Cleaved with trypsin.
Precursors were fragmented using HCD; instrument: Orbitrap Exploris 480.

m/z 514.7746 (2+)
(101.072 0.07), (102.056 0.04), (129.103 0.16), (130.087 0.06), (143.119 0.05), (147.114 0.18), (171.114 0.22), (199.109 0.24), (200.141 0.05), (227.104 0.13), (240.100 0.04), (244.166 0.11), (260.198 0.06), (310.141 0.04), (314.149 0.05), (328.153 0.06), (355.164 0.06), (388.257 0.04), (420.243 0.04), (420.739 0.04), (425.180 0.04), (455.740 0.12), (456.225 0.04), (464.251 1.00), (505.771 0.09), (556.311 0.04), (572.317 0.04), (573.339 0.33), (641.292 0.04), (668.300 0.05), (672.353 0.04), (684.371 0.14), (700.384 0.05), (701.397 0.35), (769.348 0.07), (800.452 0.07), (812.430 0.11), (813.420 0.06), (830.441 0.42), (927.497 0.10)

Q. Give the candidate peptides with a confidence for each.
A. TPEQGQQIK, 99%

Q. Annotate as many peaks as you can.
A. {"147.114": "y1", "260.198": "y2", "388.257": "y3", "573.339": "y5", "701.397": "y6", "830.441": "y7", "927.497": "y8", "464.251": "y8++", "199.109": "b2", "328.153": "b3", "641.292": "b6", "769.348": "b7", "129.103": "y1-H2O", "130.087": "y1-NH3", "556.311": "y5-NH3", "684.371": "y6-NH3", "812.430": "y7-H2O", "813.420": "y7-NH3", "455.740": "y8-NH3++", "310.141": "b3-H2O", "171.114": "a2", "505.771": "precursor-H2O++", "227.104": "internal PE", "314.149": "internal QGQ", "355.164": "internal PEQ", "668.300": "internal PEQGQQ", "101.072": "Imm-Q", "102.056": "Imm-E"}

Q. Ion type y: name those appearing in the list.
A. y1, y2, y3, y5, y6, y7 and y8.

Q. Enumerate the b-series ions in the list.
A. b2, b3, b6 and b7.

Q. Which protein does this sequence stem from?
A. DUF2680 domain-containing protein (SAMN02745219_00700, A0A1M6CJ99, Desulfofundulus thermosubterraneus), residues 63 to 71.